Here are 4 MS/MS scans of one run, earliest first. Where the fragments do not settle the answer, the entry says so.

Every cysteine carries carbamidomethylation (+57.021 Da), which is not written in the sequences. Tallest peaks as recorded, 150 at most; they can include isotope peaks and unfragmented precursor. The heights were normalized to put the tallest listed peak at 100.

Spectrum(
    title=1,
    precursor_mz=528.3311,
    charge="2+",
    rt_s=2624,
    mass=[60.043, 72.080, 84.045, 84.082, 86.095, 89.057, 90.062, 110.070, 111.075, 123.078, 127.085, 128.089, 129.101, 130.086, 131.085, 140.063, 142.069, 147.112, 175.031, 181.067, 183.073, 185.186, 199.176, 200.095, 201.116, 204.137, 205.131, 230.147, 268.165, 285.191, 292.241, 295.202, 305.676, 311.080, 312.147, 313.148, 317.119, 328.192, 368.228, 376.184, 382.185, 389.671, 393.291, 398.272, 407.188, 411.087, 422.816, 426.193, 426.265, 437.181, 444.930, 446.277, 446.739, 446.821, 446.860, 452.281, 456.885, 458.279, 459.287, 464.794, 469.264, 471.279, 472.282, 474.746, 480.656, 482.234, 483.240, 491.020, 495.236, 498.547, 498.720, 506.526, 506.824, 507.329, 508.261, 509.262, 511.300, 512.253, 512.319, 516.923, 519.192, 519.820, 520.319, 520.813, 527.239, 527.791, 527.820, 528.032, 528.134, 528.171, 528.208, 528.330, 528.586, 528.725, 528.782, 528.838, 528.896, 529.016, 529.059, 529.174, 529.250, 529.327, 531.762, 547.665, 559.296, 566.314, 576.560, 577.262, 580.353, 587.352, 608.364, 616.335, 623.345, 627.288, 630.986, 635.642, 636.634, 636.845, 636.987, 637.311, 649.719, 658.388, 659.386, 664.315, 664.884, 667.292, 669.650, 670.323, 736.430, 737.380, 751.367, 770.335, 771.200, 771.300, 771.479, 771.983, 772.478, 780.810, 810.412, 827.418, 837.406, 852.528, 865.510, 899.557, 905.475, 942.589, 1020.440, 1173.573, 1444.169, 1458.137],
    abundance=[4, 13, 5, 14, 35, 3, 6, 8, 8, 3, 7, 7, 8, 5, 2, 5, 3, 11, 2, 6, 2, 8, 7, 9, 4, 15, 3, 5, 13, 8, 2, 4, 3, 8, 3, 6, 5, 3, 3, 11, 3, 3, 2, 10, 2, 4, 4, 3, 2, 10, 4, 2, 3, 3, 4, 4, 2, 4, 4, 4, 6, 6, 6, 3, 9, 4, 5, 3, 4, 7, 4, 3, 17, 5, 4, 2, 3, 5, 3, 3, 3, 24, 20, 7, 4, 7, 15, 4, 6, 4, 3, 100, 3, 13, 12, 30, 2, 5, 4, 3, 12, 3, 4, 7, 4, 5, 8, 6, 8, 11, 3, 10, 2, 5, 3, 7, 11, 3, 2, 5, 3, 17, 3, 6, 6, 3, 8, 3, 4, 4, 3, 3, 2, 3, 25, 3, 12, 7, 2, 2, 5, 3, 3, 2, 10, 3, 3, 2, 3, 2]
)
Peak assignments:
72.080	Imm-V
84.045	Imm-Q-NH3
84.082	Imm-K-NH3
86.095	Imm-L/I
129.101	y1-H2O
130.086	y1-NH3
147.112	y1
204.137	y2
230.147	y5++
268.165	b2-NH3
285.191	b2
368.228	b7-H2O++
398.272	b3
446.277	b9-H2O++
452.281	b4-NH3
519.820	prec-NH3++
520.319	prec-NH3++ iso1
528.330	prec++
580.353	b5-NH3
587.352	y6
658.388	y7
659.386	y7 iso1
736.430	b7-NH3
771.479	y8
772.478	y8 iso1
852.528	b8
942.589	y9
Call: LK[+43.0058]IAQGVVGK, moderate, 70%; alternatively [+43.0058]-LKIAQGVVGK, very low, 20%
These differ only in where the modification sits.

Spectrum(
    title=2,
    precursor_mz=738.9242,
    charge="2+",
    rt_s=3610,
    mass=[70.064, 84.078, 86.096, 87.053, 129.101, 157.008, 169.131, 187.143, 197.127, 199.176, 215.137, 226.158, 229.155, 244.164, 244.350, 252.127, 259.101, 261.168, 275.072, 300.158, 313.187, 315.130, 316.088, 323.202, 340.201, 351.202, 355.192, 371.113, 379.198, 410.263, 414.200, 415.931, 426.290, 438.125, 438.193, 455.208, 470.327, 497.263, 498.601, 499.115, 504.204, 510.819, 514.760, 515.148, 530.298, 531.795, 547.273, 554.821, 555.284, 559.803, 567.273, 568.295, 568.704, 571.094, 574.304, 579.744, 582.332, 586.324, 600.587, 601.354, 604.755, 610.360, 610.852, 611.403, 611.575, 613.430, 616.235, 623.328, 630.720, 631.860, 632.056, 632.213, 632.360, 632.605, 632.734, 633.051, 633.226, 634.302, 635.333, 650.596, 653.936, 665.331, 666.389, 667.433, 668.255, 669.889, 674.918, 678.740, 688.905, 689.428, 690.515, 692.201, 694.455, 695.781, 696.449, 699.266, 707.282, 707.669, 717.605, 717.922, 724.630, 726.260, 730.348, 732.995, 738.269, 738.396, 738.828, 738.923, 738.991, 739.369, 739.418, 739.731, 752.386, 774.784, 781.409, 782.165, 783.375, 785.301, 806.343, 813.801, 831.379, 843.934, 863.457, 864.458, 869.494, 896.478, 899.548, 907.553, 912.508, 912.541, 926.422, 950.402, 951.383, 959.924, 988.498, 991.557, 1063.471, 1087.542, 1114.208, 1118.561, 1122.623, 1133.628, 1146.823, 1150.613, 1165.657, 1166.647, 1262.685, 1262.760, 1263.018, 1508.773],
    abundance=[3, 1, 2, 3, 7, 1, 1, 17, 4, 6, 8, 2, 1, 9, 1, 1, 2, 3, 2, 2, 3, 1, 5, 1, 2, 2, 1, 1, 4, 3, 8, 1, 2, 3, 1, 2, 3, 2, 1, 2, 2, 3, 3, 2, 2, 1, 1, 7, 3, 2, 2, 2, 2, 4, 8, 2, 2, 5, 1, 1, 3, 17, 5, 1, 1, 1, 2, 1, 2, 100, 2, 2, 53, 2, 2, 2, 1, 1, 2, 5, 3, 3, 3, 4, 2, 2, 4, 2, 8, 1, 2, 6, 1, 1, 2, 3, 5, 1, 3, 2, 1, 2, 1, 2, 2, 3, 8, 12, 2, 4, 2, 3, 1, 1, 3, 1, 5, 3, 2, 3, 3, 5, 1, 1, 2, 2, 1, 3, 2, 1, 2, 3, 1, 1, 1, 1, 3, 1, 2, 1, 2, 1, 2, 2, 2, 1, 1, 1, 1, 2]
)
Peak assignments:
70.064	Imm-P
86.096	Imm-L/I
129.101	y1-H2O
187.143	a2
197.127	b2-H2O
215.137	b2
244.164	y2
340.201	PAK[+43.0058] internal
351.202	b4-H2O
554.821	y10++
567.273	PGPVTD internal
631.860	y12++
632.360	y12++ iso1
666.389	b7
696.449	y6
738.923	prec++
739.418	prec++ iso1
781.409	b8
912.508	y8
1165.657	y11
Call: TLPGPVTDPAK[+43.0058]LPK, high, 90%
Modified residues: carbamylation on K11 | Stretches of unproven order: T1-L2, P5-V6, P9-L12, P13-K14

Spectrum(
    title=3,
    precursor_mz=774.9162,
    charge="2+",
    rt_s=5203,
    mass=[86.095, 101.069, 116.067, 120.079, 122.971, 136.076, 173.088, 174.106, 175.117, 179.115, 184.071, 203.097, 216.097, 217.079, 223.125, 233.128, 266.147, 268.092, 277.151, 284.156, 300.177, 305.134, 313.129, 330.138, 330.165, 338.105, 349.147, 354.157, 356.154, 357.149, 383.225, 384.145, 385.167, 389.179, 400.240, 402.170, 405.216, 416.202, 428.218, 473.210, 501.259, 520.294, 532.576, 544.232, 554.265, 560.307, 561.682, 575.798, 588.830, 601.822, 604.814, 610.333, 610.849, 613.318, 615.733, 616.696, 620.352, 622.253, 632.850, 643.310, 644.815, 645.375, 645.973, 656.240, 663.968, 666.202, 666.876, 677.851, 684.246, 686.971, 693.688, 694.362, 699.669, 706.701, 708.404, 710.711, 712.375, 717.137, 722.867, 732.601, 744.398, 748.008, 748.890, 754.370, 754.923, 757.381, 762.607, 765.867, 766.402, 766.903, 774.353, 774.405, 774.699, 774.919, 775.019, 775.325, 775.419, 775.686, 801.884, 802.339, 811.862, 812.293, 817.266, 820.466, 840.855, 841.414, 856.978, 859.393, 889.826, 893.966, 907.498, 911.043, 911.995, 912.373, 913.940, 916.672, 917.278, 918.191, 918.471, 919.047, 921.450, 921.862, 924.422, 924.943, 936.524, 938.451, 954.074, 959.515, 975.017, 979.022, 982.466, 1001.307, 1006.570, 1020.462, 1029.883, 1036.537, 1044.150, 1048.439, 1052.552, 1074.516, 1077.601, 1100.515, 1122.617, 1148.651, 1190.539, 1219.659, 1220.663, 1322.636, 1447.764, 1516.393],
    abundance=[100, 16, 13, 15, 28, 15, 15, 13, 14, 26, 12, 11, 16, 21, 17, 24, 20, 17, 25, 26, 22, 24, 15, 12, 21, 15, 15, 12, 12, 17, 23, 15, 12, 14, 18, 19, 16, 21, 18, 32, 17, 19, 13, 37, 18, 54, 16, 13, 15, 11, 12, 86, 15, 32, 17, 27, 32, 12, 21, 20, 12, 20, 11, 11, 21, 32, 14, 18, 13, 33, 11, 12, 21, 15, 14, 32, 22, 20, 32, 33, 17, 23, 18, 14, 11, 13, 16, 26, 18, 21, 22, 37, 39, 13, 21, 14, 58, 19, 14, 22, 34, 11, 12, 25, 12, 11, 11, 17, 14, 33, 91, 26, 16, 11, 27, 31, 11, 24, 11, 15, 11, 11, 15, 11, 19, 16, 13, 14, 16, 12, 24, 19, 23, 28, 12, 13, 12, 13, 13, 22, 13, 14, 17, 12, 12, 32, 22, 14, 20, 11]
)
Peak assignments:
86.095	Imm-L/I
136.076	Imm-Y
173.088	y1-NH3
217.079	b2
330.165	b3
601.822	y10-NH3++
610.333	y10++
613.318	b6
666.876	y11++
694.362	b7-H2O
708.404	y5
712.375	b7
766.402	prec-NH3++
766.903	prec-NH3++ iso1
841.414	b8
936.524	y7
1122.617	y9
1219.659	y10
1220.663	y10 iso1
1447.764	y12
Call: TDLPSVVEKYLNK[+43.0058], moderate, 75%; alternatively TDLPSVVEK[+43.0058]YLNK, very low, 15%
These differ only in where the modification sits.

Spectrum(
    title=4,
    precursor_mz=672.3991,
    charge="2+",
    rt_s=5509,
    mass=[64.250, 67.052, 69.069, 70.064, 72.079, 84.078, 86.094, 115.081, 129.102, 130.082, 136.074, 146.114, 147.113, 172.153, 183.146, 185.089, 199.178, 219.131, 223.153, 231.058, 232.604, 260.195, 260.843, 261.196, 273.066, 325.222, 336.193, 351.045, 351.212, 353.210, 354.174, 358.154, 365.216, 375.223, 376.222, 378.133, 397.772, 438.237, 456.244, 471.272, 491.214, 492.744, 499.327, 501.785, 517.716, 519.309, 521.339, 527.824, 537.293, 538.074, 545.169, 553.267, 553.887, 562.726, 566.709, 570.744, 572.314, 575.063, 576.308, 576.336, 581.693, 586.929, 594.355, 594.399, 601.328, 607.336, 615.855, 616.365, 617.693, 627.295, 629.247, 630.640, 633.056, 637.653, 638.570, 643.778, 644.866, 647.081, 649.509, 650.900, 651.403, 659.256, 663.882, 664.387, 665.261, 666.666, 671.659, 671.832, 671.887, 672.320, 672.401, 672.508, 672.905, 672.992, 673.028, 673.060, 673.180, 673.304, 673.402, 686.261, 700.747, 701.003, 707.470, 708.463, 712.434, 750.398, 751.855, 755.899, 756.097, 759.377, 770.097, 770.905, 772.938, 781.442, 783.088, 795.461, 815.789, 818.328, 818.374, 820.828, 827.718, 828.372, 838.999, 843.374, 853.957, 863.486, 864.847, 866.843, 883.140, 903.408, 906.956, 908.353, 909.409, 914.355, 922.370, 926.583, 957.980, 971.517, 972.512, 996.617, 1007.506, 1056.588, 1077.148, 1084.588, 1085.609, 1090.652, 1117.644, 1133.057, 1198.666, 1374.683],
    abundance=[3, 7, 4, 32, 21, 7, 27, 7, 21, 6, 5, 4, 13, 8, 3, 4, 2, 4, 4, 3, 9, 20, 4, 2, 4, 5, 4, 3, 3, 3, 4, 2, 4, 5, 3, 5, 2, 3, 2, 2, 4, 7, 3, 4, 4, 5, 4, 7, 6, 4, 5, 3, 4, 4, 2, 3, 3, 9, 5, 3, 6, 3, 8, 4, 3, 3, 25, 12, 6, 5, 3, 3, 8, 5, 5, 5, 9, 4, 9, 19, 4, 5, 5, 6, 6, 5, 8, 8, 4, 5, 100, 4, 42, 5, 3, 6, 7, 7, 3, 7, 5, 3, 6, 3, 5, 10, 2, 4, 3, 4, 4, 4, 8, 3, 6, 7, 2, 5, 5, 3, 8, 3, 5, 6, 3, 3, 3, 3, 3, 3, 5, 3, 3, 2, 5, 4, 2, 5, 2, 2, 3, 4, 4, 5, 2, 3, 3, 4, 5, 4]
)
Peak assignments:
70.064	Imm-P
72.079	Imm-V
86.094	Imm-L/I
129.102	a1
147.113	y1
260.195	y2
261.196	y2 iso1
325.222	a3
375.223	y3
491.214	IFDD internal
594.355	y10++
594.399	b5
663.882	prec-NH3++
664.387	prec-NH3++ iso1
672.401	prec++
672.905	prec++ iso1
707.470	b6
750.398	y6
863.486	y7
1084.588	b9
1090.652	y9
Call: [+43.0058]-IPVKLIFDDIK, very low, 35%; alternatively IPVK[+43.0058]LIFDDIK, very low, 15%
These differ only in where the modification sits.

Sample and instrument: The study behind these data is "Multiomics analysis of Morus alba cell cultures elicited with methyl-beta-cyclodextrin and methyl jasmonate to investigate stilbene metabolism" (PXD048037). Sample: Morus alba. Conditions of this sample: material: suspension culture cells; extract: total protein, phenol extraction, tryptic digest. Peptides were produced with trypsin as the protease. Mass spectrometer 6550 iFunnel Q-TOF LC/MS, fragmentation CID.